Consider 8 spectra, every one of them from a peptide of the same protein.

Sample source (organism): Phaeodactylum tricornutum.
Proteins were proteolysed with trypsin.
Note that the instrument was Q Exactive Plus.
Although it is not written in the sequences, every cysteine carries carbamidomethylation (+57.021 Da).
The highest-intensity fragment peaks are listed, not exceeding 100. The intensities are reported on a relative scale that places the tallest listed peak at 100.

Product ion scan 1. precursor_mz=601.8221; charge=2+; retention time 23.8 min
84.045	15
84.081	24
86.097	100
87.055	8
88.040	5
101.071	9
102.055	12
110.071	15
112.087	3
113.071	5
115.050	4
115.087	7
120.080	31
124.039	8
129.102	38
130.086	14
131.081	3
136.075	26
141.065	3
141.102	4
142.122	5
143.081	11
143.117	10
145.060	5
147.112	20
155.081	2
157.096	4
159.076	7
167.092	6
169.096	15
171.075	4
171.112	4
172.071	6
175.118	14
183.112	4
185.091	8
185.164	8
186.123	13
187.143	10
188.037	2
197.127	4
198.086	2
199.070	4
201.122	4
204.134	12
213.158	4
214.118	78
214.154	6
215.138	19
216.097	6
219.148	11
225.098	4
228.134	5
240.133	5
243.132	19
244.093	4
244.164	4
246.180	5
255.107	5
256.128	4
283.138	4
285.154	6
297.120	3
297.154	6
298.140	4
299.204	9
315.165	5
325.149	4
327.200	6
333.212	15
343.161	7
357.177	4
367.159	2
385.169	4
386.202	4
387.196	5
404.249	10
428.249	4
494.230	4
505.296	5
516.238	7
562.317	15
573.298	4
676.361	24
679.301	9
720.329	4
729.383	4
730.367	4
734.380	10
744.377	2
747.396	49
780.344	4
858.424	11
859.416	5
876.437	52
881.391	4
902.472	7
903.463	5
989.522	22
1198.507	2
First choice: GGVLEANGTASVK
Confidence: 99%
Annotated peaks: 147.112 = y(1); 246.180 = y(2); 333.212 = y(3); 404.249 = y(4); 505.296 = y(5); 562.317 = y(6); 676.361 = y(7); 747.396 = y(8); 876.437 = y(9); 989.522 = y(10); 115.050 = b(2); 214.118 = b(3); 327.200 = b(4); 129.102 = y(1)-18; 130.086 = y(1)-17; 729.383 = y(8)-18; 730.367 = y(8)-17; 858.424 = y(9)-18; 859.416 = y(9)-17; 87.055 = a(2); 186.123 = a(3); 299.204 = a(4); 131.081 = internal GT-28; 141.065 = internal GT-18; 157.096 = internal GV; 159.076 = internal GT; 172.071 = internal NG; 185.164 = internal VL-28; 213.158 = internal VL; 215.138 = internal LE-28; 243.132 = internal LE; 84.045 = Imm-E-18; 84.081 = Imm-K-17; 86.097 = Imm-L/I; 102.055 = Imm-E

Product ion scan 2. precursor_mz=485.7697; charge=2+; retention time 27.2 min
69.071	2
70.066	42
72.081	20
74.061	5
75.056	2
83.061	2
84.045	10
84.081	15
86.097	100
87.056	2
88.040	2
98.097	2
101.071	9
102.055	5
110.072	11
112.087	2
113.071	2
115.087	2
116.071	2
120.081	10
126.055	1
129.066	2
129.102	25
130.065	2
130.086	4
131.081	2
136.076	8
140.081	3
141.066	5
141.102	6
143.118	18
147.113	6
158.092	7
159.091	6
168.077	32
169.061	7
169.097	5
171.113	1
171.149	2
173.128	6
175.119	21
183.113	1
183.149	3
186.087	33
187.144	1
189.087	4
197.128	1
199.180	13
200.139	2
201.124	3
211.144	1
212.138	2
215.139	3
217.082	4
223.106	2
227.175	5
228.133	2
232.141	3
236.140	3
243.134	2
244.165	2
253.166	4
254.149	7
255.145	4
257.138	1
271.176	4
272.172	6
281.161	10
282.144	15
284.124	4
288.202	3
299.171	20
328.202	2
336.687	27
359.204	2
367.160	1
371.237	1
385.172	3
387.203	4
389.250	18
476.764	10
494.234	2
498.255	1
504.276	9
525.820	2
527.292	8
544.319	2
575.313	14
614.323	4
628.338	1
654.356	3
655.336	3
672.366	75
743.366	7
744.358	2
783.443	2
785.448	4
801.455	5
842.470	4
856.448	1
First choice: QGIPADTLR
Confidence: 99%
Annotated peaks: 175.119 = y(1); 288.202 = y(2); 389.250 = y(3); 504.276 = y(4); 575.313 = y(5); 672.366 = y(6); 336.687 = y(6)^2; 785.448 = y(7); 842.470 = y(8); 186.087 = b(2); 299.171 = b(3); 371.237 = y(3)-18; 654.356 = y(6)-18; 655.336 = y(6)-17; 168.077 = b(2)-18; 169.061 = b(2)-17; 281.161 = b(3)-18; 282.144 = b(3)-17; 101.071 = a(1); 158.092 = a(2); 271.176 = a(3); 476.764 = prec-18^2; 141.102 = internal PA-28; 143.118 = internal GI-28; 169.097 = internal PA; 171.113 = internal GI; 183.149 = internal IP-28; 187.144 = internal TL-28; 189.087 = internal DT-28; 197.128 = internal TL-18; 211.144 = internal IP; 215.139 = internal TL; 217.082 = internal DT; 284.124 = internal PAD; 385.172 = internal PADT; 498.255 = internal PADTL; 70.066 = Imm-P; 74.061 = Imm-T; 84.045 = Imm-Q-17; 86.097 = Imm-L/I; 88.040 = Imm-D; 112.087 = Imm-R-17

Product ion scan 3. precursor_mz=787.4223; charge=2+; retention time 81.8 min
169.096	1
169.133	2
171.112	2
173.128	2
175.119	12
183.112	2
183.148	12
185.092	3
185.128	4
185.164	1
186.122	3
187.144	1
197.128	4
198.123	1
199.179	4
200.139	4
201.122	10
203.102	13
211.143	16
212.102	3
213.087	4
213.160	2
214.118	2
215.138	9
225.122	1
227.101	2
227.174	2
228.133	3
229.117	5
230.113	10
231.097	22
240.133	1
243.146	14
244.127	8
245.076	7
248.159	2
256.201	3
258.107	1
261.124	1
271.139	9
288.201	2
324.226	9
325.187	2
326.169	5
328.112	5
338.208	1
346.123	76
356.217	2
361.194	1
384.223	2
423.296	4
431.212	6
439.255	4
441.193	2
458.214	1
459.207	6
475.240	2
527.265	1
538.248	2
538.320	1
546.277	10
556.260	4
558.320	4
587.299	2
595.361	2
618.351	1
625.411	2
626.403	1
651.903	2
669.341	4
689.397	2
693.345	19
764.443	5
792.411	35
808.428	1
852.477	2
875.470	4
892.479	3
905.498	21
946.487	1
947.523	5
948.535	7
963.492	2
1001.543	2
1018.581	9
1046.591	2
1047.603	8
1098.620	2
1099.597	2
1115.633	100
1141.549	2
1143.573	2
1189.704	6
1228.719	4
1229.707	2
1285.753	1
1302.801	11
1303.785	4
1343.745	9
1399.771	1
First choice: TEDLPLIVFANWR
Confidence: 99%
Annotated peaks: 175.119 = y(1); 361.194 = y(2); 475.240 = y(3); 546.277 = y(4); 693.345 = y(5); 792.411 = y(6); 905.498 = y(7); 1018.581 = y(8); 1115.633 = y(9); 558.320 = y(9)^2; 1228.719 = y(10); 1343.745 = y(11); 231.097 = b(2); 346.123 = b(3); 459.207 = b(4); 556.260 = b(5); 669.341 = b(6); 1099.597 = b(10); 458.214 = y(3)-17; 213.087 = b(2)-18; 328.112 = b(3)-18; 441.193 = b(4)-18; 538.248 = b(5)-18; 203.102 = a(2); 431.212 = a(4); 183.148 = internal LP-28; 185.164 = internal IV-28; 199.179 = internal LI-28; 201.122 = internal DL-28; 211.143 = internal LP; 213.160 = internal IV; 227.174 = internal LI; 229.117 = internal DL; 245.076 = internal ED; 324.226 = internal LPL; 326.169 = internal DLP; 423.296 = internal PLIV; 439.255 = internal DLPL

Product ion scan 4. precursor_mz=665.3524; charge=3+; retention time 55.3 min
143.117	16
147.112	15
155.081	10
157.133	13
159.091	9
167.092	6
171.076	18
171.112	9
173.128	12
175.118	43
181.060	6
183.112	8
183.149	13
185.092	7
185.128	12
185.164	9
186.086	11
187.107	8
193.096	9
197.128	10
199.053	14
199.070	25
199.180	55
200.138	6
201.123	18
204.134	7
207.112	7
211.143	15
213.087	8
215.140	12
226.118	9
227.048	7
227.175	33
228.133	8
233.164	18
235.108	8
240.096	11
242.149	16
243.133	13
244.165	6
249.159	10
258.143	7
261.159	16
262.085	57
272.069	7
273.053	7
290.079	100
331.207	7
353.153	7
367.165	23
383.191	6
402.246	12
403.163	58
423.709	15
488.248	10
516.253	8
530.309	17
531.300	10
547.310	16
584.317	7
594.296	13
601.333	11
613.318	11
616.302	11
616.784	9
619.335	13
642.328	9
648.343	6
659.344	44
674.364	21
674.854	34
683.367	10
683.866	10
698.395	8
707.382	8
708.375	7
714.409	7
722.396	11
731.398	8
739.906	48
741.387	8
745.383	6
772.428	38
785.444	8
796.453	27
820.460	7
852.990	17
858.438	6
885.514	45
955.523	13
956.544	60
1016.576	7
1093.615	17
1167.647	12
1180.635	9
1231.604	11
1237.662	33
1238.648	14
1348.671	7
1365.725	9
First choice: CELILQGSHALLEQAGVR
Confidence: 99%
Annotated peaks: 175.118 = y(1); 331.207 = y(3); 402.246 = y(4); 530.309 = y(5); 659.344 = y(6); 772.428 = y(7); 885.514 = y(8); 956.544 = y(9); 1093.615 = y(10); 547.310 = y(10)^2; 1180.635 = y(11); 1237.662 = y(12); 619.335 = y(12)^2; 1365.725 = y(13); 683.367 = y(13)^2; 739.906 = y(14)^2; 796.453 = y(15)^2; 531.300 = y(15)^3; 852.990 = y(16)^2; 290.079 = b(2); 403.163 = b(3); 516.253 = b(4); 642.328 = y(6)-17; 674.364 = y(13)-18^2; 674.854 = y(13)-17^2; 731.398 = y(14)-17^2; 272.069 = b(2)-18; 262.085 = a(2); 157.133 = internal AL-28; 185.128 = internal AL; 186.086 = internal QG; 199.180 = internal LI-28; 215.140 = internal EL-28; 227.175 = internal LI; 228.133 = internal AGV; 242.149 = internal LQ; 243.133 = internal EL; 683.866 = y(13)^2 isotope

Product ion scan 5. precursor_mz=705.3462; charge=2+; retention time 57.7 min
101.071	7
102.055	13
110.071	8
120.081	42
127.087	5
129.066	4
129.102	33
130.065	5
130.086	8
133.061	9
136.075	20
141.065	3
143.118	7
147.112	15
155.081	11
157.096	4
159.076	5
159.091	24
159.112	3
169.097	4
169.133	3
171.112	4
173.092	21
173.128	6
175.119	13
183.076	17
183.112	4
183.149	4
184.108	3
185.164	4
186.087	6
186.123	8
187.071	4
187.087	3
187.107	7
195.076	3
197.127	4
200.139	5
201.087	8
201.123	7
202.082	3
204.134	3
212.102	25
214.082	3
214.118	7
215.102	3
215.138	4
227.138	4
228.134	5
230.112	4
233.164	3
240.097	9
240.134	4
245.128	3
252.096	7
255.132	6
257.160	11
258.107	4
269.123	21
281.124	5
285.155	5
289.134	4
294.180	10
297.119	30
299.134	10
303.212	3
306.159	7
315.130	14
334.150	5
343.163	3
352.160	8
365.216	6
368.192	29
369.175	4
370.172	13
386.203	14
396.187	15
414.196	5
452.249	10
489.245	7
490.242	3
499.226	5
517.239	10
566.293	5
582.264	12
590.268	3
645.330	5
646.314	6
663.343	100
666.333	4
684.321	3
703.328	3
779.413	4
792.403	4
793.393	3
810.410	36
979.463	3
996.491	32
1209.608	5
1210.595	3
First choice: EAGGVWFPNSAFK
Confidence: 99%
Annotated peaks: 147.112 = y(1); 294.180 = y(2); 365.216 = y(3); 452.249 = y(4); 566.293 = y(5); 663.343 = y(6); 810.410 = y(7); 996.491 = y(8); 1209.608 = y(11); 201.087 = b(2); 258.107 = b(3); 315.130 = b(4); 414.196 = b(5); 129.102 = y(1)-18; 130.086 = y(1)-17; 645.330 = y(6)-18; 646.314 = y(6)-17; 792.403 = y(7)-18; 979.463 = y(8)-17; 183.076 = b(2)-18; 240.097 = b(3)-18; 297.119 = b(4)-18; 396.187 = b(5)-18; 582.264 = b(6)-18; 102.055 = a(1); 173.092 = a(2); 230.112 = a(3); 386.203 = a(5); 101.071 = internal AG-28; 129.066 = internal AG; 141.065 = internal SA-18; 157.096 = internal GV; 159.076 = internal SA; 184.108 = internal PN-28; 186.087 = internal AGG; 202.082 = internal NS; 212.102 = internal PN; 214.118 = internal GGV; 245.128 = internal FP; 281.124 = internal PNS-18; 285.155 = internal AGGV; 299.134 = internal PNS; 370.172 = internal PNSA; 490.242 = internal GVWF; 517.239 = internal PNSAF; 120.081 = Imm-F; 159.091 = Imm-W

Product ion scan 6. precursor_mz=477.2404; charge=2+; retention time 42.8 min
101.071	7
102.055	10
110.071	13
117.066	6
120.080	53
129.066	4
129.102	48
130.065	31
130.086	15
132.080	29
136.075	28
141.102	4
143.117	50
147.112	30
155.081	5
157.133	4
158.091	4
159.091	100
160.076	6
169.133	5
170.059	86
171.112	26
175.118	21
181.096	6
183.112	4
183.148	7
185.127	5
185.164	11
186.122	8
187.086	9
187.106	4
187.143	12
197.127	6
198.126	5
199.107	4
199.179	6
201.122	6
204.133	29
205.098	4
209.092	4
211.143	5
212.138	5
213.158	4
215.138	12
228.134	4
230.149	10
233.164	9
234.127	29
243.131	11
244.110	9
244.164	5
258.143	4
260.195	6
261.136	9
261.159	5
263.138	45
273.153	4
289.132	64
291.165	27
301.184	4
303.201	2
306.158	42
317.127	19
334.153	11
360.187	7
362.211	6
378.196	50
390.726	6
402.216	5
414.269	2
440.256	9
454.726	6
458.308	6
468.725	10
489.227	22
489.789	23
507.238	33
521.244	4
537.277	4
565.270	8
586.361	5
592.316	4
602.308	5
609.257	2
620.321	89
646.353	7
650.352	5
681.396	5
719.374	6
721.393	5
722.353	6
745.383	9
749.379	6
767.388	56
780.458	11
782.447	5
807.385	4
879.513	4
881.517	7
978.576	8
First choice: WFLESSGK
Confidence: 99%
Annotated peaks: 147.112 = y(1); 204.133 = y(2); 291.165 = y(3); 378.196 = y(4); 507.238 = y(5); 620.321 = y(6); 767.388 = y(7); 334.153 = b(2); 129.102 = y(1)-18; 130.086 = y(1)-17; 186.122 = y(2)-18; 187.106 = y(2)-17; 273.153 = y(3)-18; 360.187 = y(4)-18; 489.227 = y(5)-18; 602.308 = y(6)-18; 749.379 = y(7)-18; 306.158 = a(2); 468.725 = prec-17^2; 102.055 = Imm-E; 120.080 = Imm-F; 159.091 = Imm-W

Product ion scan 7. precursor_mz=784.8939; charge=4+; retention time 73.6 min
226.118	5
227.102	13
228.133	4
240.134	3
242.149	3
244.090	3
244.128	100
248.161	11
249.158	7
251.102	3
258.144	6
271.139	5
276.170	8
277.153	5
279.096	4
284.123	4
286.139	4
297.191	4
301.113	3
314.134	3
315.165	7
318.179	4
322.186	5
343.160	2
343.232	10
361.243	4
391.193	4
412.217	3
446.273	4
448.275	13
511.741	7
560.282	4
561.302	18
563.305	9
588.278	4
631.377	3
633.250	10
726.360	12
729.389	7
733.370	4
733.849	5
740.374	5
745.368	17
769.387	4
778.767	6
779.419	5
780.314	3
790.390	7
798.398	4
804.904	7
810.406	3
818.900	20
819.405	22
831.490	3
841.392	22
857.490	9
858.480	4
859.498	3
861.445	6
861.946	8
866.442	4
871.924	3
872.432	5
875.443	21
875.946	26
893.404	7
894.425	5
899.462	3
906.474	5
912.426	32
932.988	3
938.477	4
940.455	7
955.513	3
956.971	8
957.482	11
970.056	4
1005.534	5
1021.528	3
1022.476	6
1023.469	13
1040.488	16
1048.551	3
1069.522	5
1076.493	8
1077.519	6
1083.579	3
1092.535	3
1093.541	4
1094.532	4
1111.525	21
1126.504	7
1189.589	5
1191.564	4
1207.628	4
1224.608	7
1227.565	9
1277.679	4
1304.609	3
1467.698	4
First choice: VAFKDPAKPESGFDFLYLAQADYDSLTK
Confidence: 99%
Annotated peaks: 248.161 = y(2); 361.243 = y(3); 448.275 = y(4); 563.305 = y(5); 726.360 = y(6); 841.392 = y(7); 912.426 = y(8); 1040.488 = y(9); 1111.525 = y(10); 1224.608 = y(11); 940.455 = y(25)^3; 318.179 = b(3); 446.273 = b(4); 561.302 = b(5); 729.389 = b(7); 857.490 = b(8); 1083.579 = b(10); 745.368 = b(14)^2; 818.900 = b(15)^2; 875.443 = b(16)^2; 956.971 = b(17)^2; 343.232 = y(3)-18; 894.425 = y(8)-18; 1022.476 = y(9)-18; 1023.469 = y(9)-17; 511.741 = y(9)-18^2; 866.442 = b(16)-18^2; 271.139 = internal AQA; 284.123 = internal DPA; 297.191 = internal PAK; 314.134 = internal PES; 391.193 = internal FKD; 412.217 = internal KDPA; 633.250 = internal PESGFD; 819.405 = b(15)^2 isotope; 875.946 = b(16)^2 isotope

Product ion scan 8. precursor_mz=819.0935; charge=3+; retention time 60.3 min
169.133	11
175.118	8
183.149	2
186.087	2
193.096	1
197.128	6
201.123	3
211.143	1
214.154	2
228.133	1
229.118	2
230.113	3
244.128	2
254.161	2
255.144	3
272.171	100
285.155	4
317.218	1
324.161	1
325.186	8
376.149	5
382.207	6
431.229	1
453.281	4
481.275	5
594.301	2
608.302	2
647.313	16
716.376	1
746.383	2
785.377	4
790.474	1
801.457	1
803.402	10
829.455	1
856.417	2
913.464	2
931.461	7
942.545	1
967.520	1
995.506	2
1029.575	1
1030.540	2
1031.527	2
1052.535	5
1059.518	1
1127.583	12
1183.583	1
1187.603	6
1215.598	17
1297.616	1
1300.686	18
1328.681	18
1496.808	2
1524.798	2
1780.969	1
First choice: GVDDIERPIGYIPVQGVPYDPR
Confidence: 99%
Annotated peaks: 175.118 = y(1); 272.171 = y(2); 647.313 = y(5); 324.161 = y(5)^2; 746.383 = y(6); 803.402 = y(7); 931.461 = y(8); 1127.583 = y(10); 785.377 = b(7); 995.506 = b(9); 1052.535 = b(10); 1215.598 = b(11); 608.302 = b(11)^2; 1328.681 = b(12); 1524.798 = b(14); 254.161 = y(2)-18; 255.144 = y(2)-17; 244.128 = a(3); 967.520 = a(9); 1187.603 = a(11); 1300.686 = a(12); 1496.808 = a(14); 169.133 = internal PV-28; 183.149 = internal PI-28; 186.087 = internal QG; 197.128 = internal PV; 201.123 = internal DI-28; 211.143 = internal PI; 228.133 = internal VQ; 229.118 = internal DI; 285.155 = internal VQG; 325.186 = internal PVQ; 376.149 = internal PYD; 382.207 = internal PVQG; 431.229 = internal PIGY; 481.275 = internal PVQGV

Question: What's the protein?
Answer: Biotin carboxylase (ACC2, B7GEB5).